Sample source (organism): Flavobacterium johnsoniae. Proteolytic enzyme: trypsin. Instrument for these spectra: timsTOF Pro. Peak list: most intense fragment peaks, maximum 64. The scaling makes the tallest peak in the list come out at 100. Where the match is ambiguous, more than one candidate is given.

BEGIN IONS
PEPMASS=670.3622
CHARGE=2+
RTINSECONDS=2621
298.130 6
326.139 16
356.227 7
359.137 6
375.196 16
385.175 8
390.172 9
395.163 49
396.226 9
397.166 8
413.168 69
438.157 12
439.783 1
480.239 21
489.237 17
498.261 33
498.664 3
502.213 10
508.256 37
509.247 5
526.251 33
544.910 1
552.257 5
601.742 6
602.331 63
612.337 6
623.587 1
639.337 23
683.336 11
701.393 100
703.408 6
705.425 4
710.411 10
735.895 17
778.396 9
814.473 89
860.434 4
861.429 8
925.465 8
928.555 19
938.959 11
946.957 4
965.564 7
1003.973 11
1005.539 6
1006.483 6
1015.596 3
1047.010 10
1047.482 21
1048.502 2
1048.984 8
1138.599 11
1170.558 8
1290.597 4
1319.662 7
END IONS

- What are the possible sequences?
  [Gln->pyro-Glu]-QVDSLIVINNNK
Probability correct: 0.99
Close rivals: none in contention

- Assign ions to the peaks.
  y6 at 701.393, y7 at 814.473, b4 at 413.168, y5 at 602.331, b4-H2O at 395.163, b5 at 526.251, b6 at 639.337, y4 at 489.237, b3 at 326.139, y3 at 375.196, a4 at 385.175

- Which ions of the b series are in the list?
  b3, b4, b5 and b6.

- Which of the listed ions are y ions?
  y3, y4, y5, y6 and y7.

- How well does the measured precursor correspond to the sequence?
  The error is -3.3 ppm, given a calculated m/z of 670.3644.